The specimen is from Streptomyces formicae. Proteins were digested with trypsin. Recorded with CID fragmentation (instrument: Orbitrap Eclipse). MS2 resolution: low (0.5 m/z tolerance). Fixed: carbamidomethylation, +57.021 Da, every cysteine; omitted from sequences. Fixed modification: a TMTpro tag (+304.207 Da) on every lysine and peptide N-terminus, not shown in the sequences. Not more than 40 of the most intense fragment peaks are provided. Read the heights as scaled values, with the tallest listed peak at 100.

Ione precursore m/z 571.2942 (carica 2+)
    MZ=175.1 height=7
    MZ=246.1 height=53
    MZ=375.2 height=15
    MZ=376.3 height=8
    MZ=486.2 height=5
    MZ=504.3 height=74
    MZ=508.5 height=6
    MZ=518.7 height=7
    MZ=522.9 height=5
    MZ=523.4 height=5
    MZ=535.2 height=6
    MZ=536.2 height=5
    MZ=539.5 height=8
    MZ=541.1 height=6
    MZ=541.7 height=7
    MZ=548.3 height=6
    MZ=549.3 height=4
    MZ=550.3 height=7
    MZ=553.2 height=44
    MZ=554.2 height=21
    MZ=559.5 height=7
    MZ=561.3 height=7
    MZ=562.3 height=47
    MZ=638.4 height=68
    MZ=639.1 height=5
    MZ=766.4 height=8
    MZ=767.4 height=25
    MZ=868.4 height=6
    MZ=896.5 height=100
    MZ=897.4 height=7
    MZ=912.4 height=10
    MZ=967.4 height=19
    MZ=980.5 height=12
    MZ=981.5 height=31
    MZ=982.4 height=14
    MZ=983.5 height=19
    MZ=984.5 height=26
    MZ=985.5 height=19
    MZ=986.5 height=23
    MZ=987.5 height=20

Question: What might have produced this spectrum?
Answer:
* GEFEEAR | probable, 95%

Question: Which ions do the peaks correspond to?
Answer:
ion	m/z
y1	175.1
y2	246.1
y3	375.2
y4-H2O	486.2
y4	504.3
precursor-H2O(2+)	562.3
b3	638.4
b4	767.4
a5	868.4
b5	896.5
b5 iso1	897.4
b6	967.4

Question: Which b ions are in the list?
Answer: b3, b4, b5 and b6.

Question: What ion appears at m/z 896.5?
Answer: m/z 896.5, ion b5, the first 5 residues (GEFEE), charge 1+.